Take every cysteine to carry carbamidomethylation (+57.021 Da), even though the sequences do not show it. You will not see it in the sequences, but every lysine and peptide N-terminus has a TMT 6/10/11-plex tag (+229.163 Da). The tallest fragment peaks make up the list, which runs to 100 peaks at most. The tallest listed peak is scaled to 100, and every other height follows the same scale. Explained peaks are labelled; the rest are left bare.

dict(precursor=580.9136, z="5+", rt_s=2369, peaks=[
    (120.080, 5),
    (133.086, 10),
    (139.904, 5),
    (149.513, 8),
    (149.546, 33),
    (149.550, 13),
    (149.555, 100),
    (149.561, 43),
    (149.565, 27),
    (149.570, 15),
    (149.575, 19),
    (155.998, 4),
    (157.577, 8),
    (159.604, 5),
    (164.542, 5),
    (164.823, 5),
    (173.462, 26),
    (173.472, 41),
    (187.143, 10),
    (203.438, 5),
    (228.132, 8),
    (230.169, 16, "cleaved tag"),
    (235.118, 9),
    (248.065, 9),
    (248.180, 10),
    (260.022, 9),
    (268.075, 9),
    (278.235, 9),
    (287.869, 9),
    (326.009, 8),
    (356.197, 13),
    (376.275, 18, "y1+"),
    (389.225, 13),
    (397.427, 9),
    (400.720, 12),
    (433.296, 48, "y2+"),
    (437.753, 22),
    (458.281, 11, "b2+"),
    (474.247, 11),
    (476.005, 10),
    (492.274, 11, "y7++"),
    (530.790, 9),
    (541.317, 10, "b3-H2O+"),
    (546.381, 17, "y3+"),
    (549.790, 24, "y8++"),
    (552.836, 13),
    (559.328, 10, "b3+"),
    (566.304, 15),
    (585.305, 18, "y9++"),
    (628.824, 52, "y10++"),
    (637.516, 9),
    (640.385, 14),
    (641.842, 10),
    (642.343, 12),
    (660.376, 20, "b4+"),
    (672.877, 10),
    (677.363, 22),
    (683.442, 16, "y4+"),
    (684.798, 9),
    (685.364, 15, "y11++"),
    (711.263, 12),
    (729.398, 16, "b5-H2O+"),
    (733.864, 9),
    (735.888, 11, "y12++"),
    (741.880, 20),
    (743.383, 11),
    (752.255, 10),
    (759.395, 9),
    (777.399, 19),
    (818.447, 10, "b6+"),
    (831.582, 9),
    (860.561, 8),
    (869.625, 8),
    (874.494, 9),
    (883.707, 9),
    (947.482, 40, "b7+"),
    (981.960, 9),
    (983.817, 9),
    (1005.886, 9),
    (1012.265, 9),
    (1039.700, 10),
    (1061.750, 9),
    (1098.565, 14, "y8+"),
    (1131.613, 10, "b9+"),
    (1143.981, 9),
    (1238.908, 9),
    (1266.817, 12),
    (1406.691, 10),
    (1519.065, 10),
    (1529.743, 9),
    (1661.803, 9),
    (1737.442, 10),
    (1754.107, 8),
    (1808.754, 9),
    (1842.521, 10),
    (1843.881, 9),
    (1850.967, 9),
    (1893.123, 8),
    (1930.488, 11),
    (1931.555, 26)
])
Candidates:
1) DITTSAEIAQVATISAN[Deamidated]GDQHIGK isolated at M+1 [90%]
PTMs: deamidation on N17; Elemental formula: C118[13C]8H209N31[15N]2O44; Explained intensity: 27%; Backbone bonds with an ion: 16 of 23; Neutral mass: 2899.532 Da (M+1 peak)

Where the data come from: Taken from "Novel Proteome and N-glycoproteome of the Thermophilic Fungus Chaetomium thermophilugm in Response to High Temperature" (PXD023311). The sample was taken from Thermochaetoides thermophila. Recorded for this sample: strain: CGMCC 3.17990; material: mycelium; medium: CCM medium; time: 3 days growth; temperature: 30, 50 and 55 °C mixed in one TMT set; fraction: 13. Protease for the digest: trypsin. Spectra from Q Exactive Plus, fragmentation method HCD.